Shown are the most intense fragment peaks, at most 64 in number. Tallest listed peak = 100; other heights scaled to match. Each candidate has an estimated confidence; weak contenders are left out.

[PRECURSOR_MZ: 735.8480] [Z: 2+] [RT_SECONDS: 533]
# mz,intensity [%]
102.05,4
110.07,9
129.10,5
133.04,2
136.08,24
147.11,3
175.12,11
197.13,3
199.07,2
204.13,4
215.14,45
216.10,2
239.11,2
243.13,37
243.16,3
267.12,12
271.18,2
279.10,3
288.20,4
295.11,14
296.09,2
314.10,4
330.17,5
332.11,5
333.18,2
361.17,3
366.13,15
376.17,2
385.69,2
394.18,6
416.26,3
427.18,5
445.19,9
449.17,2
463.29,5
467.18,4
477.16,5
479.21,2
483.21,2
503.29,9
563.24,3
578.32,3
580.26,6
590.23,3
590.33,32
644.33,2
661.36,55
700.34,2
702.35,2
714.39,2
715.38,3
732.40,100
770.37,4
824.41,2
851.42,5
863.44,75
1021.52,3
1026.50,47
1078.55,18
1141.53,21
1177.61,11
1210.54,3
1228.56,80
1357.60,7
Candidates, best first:
  LESDYMAASSQLR	high, 99%
Modifications: none | Chemical formula: C61H99N17O23S | Calculated mass: 1469.6820 Da | Cleavages seen: 12 of 12 | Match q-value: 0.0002 | Observed mass: 1469.681 Da
Marked peaks:
  102.05 imm. E
  136.08 imm. Y
  175.12 y1
  215.14 a2
  216.10 int SQ
  243.13 b2
  267.12 int YM-CO
  271.18 y2-NH3
  279.10 int DY
  288.20 y2
  295.11 int YM
  314.10 int ESD-H2O
  330.17 b3
  332.11 int ESD
  366.13 int SDY
  416.26 y3
  427.18 b4-H2O
  445.19 b4
  503.29 y4
  590.33 y5
  644.33 y6-NH3
  661.36 y6
  714.39 y7-H2O
  732.40 y7
  863.44 y8
  1026.50 y9
  1141.53 y10
  1228.56 y11
  1357.60 y12

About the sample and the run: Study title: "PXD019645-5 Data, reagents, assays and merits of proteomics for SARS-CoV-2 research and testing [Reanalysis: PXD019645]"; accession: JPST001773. Cleaved with trypsin. Acquired on Orbitrap Fusion Lumos.